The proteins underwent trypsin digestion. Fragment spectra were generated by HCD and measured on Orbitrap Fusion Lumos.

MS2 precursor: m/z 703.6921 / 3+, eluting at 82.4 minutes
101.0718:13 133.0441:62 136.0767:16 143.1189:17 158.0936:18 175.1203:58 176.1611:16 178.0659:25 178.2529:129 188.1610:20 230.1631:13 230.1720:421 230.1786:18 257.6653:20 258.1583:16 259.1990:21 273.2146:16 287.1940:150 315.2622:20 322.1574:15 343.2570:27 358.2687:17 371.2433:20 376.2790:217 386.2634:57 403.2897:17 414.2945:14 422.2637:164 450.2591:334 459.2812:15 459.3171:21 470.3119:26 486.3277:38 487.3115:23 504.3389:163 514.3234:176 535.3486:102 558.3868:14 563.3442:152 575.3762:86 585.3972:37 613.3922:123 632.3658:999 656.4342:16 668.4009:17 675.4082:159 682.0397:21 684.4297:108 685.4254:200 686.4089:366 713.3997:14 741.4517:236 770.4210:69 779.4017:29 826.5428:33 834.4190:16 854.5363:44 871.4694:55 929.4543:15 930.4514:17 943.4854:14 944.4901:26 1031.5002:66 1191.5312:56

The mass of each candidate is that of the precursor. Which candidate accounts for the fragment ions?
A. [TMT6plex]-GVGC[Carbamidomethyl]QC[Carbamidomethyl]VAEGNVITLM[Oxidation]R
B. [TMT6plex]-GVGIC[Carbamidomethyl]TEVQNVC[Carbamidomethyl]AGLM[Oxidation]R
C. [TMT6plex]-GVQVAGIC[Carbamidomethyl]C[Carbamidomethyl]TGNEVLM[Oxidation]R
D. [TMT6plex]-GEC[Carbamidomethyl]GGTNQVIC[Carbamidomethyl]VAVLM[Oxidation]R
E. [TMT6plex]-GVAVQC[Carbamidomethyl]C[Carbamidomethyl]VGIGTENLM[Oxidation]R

The answer is C.

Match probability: 0.99
Peaks accounted for:
101.0718: Imm-Q
133.0441: Imm-C(cam)
158.0936: y1-NH3
175.1203: y1
230.1720: whole tag
258.1583: y2-CH4SO
259.1990: a1
287.1940: b1
322.1574: y2
358.2687: a2
371.2433: y3-CH4SO
386.2634: b2
470.3119: y4-CH4SO
486.3277: a3
514.3234: b3
585.3972: a4
613.3922: b4
656.4342: a5
684.4297: b5
713.3997: y6-CH4SO
741.4517: b6
770.4210: y7-CH4SO
826.5428: a7
834.4190: y7
854.5363: b7
871.4694: y8-CH4SO
1031.5002: y9-CH4SO
1191.5312: y10-CH4SO